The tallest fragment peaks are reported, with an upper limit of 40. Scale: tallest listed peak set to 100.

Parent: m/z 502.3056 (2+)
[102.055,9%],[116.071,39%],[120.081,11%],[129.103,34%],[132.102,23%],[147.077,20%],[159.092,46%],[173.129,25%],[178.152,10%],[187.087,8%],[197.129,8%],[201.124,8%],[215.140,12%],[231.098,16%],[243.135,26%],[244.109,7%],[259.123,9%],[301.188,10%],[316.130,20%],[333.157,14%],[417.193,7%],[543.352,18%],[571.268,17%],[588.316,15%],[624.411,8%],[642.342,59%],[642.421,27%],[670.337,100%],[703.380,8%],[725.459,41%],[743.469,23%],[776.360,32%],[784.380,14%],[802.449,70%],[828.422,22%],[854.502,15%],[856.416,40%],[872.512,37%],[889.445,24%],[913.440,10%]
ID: KLVTTVTEI 0.90; else TKSLLVTEL 0.10
The evidence is split between these peptides.
PTMs: none; Molecular formula: C45H82N10O15; Share of listed intensity explained: 24%; Bonds covered: 4 of 8; From protein: Adenylyl cyclase-associated protein 1 (CAP1, Q01518); Location: 465-473; Measured neutral mass: 1002.597 Da
Explained peaks, taking the likeliest candidate:
[102.055,9%] "imm E",[116.071,39%] "?",[120.081,11%] "?",[129.103,34%] "?",[132.102,23%] "y(1)",[147.077,20%] "?",[159.092,46%] "?",[173.129,25%] "?",[178.152,10%] "?",[187.087,8%] "?",[197.129,8%] "?",[201.124,8%] "?",[215.140,12%] "?",[231.098,16%] "?",[243.135,26%] "y(2)-H2O",[244.109,7%] "?",[259.123,9%] "?",[301.188,10%] "?",[316.130,20%] "?",[333.157,14%] "?",[417.193,7%] "?",[543.352,18%] "b(5)",[571.268,17%] "?",[588.316,15%] "?",[624.411,8%] "b(6)-H2O",[642.342,59%] "?",[642.421,27%] "b(6)",[670.337,100%] "?",[703.380,8%] "?",[725.459,41%] "b(7)-H2O",[743.469,23%] "b(7)",[776.360,32%] "?",[784.380,14%] "?",[802.449,70%] "?",[828.422,22%] "?",[854.502,15%] "b(8)-H2O",[856.416,40%] "?",[872.512,37%] "b(8)",[889.445,24%] "?",[913.440,10%] "?"
Likely co-fragmented peptide: REMPGVWGA, 2+, precursor 501.74. Ions: y(2) 147.077, y(3) 333.157, b(3) 417.193, b(5) 571.268, b(6) 670.337, b(7) 856.416, b(8) 913.440

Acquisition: The sample under study is from Homo sapiens. Experimental condition: strain: HCT116; material: colon cancer cells. Measurement was carried out with no protease digestion. The instrument used was Orbitrap Fusion Lumos.